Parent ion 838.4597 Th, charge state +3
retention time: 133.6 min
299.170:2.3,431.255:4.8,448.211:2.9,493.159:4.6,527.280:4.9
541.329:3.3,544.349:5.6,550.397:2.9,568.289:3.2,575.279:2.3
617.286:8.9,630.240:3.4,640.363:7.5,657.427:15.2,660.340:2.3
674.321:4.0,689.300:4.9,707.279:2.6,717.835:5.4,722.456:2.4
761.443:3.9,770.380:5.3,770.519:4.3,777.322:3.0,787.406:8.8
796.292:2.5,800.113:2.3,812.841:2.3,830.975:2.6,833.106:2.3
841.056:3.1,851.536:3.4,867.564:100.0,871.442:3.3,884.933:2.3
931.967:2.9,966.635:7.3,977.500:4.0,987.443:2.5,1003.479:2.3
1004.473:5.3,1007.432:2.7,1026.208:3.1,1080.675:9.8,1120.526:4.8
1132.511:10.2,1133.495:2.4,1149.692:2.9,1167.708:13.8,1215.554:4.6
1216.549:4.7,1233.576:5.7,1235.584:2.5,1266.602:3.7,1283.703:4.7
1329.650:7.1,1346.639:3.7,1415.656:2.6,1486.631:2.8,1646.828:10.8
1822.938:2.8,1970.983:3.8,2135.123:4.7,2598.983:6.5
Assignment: VELNALM(+15.99)TDETISNVPILILGNK 99%
Modified residues: oxidation on M7; Calculated mass: 2512.3458 Da; Precursor mass error: +4.5 ppm; Intensity explained: 62%; Bond coverage: 14 of 22; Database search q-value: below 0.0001; Protein match: Small COPII coat GTPase SAR1A (SAR1A, Q9NR31); Position in protein: 113-135; Protein's organism: Homo sapiens; Observed mass: 2512.357 Da; Order taken from the database: V1-A5, T8-D9, L20-K23
Peak assignments:
299.170  internal LNA
431.255  y4
493.159  internal M(+15.99)TDE
527.280  b5
544.349  y5
550.397  internal PILIL
640.363  b6
657.427  y6
770.380  b7-NH3
770.519  y7
787.406  b7
867.564  y8
966.635  y9
1003.479  b9
1080.675  y10
1132.511  b10
1149.692  y11-H2O
1167.708  y11
1215.554  b11-H2O
1216.549  b11-NH3
1233.576  b11
1329.650  b12-NH3
1346.639  b12
1415.656  b13-H2O

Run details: Source species: Homo sapiens. Peptides were generated by digestion with trypsin. Mass spectrometer used: timsTOF Pro 2.